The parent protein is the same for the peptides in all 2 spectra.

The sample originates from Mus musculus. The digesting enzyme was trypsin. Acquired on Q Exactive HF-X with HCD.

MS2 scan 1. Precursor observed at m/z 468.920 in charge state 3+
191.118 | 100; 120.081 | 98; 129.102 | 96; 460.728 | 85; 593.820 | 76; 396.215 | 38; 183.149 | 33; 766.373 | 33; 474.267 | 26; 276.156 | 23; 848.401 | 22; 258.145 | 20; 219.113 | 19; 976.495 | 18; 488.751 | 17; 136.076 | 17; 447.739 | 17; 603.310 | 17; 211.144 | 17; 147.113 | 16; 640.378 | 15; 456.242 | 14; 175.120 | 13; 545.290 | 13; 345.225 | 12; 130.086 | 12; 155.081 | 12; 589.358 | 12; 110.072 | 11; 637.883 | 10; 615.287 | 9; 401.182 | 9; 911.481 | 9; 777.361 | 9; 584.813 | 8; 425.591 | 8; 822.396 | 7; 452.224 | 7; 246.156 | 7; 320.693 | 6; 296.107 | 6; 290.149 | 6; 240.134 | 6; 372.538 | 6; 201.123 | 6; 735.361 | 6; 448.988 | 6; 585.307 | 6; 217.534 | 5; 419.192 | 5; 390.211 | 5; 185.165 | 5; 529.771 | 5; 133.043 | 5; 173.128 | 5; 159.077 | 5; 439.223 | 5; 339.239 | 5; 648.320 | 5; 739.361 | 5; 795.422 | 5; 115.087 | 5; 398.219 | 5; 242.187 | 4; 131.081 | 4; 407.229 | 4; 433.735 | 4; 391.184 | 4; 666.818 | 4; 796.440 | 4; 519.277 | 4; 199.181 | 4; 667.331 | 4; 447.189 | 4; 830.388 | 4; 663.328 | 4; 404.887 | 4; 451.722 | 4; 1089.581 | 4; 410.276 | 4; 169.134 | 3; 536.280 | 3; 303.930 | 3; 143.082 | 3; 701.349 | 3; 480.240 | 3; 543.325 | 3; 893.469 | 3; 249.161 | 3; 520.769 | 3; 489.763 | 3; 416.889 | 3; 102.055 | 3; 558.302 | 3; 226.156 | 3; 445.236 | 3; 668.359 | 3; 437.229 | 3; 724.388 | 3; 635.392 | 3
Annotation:
mz,ion
147.113,y1
276.156,y2
391.184,y3
519.277,y4
648.320,y5
777.361,y6
848.401,y7
976.495,y8
488.751,y8++
1089.581,y9
545.290,y9++
593.820,y10++
396.215,y10+++
445.236,y11+++
219.113,b2
129.102,y1-H2O
130.086,y1-NH3
258.145,y2-H2O
830.388,y7-H2O
480.240,y8-NH3++
584.813,y10-H2O++
585.307,y10-NH3++
191.118,a2
339.239,internal PLK
410.276,internal PLKA
668.359,internal PLKAEE
102.055,immonium E
120.081,immonium F
Match: AFPLKAEEKDEK
Confidence in the match: 99%

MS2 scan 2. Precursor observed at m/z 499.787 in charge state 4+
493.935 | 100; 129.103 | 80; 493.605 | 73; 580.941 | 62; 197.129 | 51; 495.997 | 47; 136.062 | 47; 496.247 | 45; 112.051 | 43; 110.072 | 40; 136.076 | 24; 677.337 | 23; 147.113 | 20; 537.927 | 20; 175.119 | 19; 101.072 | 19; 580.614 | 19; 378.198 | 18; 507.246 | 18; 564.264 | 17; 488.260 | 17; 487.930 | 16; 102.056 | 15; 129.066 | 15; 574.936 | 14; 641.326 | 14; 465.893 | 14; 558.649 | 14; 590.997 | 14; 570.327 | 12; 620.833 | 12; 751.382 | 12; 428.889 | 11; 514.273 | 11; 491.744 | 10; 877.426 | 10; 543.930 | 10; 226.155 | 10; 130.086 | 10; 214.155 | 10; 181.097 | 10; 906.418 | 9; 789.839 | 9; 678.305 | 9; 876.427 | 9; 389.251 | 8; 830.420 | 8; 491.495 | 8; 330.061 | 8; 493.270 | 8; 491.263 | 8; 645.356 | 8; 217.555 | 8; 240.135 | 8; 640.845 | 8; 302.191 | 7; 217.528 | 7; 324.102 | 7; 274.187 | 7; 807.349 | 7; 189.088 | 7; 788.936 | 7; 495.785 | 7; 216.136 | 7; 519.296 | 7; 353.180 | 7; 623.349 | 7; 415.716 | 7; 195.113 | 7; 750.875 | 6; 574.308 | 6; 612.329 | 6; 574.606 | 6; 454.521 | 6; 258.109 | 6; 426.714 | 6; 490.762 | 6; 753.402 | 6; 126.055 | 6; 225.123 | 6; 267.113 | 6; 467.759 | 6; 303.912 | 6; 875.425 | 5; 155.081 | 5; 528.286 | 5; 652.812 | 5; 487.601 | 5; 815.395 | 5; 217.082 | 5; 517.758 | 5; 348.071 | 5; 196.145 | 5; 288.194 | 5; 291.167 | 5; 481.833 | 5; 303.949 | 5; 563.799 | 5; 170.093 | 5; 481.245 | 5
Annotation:
mz,ion
147.113,y1
830.420,y8
415.716,y8++
528.286,y10++
563.799,y11++
612.329,y12++
640.845,y13++
493.935,y15+++
788.936,y16++
558.649,y17+++
590.997,y18+++
623.349,y19+++
467.759,y19++++
226.155,b2
129.103,y1-H2O
130.086,y1-NH3
102.056,immonium E
Match: KPPPPAKGPAPKPDLSAAEK
Confidence in the match: 99%
Likely co-fragmented peptide: QIQESEHIKVENGESGSK (4+), giving y3 291.167, y4 378.198, y6 564.264, y7 678.305, y8 807.349, y9 906.418

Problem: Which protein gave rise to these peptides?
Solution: CD2-associated protein (Cd2ap, Q9JLQ0).

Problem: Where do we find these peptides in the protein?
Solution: KPPPPAKGPAPKPDLSAAEK (340-359), AFPLKAEEKDEK (361-372).

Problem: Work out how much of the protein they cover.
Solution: The protein has 637 residues and they cover 32 of them (5%).